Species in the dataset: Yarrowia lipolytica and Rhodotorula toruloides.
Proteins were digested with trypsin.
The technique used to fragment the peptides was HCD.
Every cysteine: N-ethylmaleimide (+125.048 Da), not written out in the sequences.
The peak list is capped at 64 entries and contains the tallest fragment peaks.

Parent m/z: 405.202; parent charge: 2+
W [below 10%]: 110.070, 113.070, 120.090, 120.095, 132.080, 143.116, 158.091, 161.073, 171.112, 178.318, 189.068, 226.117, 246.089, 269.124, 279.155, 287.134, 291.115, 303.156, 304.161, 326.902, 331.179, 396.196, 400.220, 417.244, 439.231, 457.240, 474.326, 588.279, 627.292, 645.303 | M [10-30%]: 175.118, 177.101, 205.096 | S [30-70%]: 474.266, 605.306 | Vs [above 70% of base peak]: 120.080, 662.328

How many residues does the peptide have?
It has 7 residues.

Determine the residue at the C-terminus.
R, arginine.

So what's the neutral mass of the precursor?
Evaluating 2 × (m/z − 1.00728) gives 808.389 Da.

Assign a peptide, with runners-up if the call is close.
FGMGLER, probability 99%

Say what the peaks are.
imm F at 120.080, internal GL-CO at 143.116, y1-NH3 at 158.091, internal GM-CO at 161.073, internal GL at 171.112, y1 at 175.118, a2 at 177.101, internal GM at 189.068, b2 at 205.096, internal GMG at 246.089, y2-NH3 at 287.134, y5 2+ at 303.156, y2 at 304.161, p-H2O 2+ at 396.196, y3-NH3 at 400.220, y3 at 417.244, y4-NH3 at 457.240, y4 at 474.266, y5-NH3 at 588.279, y5 at 605.306, y6-NH3 at 645.303, y6 at 662.328

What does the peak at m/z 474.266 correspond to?
The peak at m/z 474.266 is y4: the last 4 residues (GLER), charge 1+.

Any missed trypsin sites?
Zero missed sites.